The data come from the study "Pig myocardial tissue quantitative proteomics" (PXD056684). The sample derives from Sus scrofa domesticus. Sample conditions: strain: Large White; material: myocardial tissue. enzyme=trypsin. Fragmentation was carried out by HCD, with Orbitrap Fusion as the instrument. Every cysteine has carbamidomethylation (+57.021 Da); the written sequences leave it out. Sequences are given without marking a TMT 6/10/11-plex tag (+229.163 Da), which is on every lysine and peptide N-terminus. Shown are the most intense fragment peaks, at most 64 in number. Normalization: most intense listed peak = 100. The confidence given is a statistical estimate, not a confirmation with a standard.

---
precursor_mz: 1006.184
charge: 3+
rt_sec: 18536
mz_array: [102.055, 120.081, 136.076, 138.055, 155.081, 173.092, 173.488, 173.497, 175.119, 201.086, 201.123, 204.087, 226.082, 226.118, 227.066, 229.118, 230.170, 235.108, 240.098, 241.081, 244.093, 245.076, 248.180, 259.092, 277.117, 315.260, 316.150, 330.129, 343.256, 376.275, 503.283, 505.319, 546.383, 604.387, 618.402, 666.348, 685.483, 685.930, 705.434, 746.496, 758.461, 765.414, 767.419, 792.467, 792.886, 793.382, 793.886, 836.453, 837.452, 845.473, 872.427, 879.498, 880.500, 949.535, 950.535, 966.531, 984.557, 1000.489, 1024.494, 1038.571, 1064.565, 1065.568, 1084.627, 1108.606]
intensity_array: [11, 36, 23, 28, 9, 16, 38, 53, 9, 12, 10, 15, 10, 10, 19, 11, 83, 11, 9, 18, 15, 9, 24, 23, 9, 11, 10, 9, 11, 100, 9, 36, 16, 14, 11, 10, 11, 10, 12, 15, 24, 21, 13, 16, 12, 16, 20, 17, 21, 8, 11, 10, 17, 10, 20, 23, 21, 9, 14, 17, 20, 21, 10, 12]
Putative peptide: ILQSSPEVGYDAMLGDFVNM[+15.9949]VEK (0.50); alternatively ILQSSPEVGYDAM[+15.9949]LGDFVNMVEK (0.40)
Precursor neutral mass: 3015.530 Da
Peak labels (top candidate): 102.055 is immonium E; 120.081 is immonium F; 136.076 is immonium Y; 230.170 is cleaved tag; 315.260 is a1; 343.256 is b1; 376.275 is y1; 505.319 is y2; 604.387 is y3; 758.461 is b5; 984.557 is b7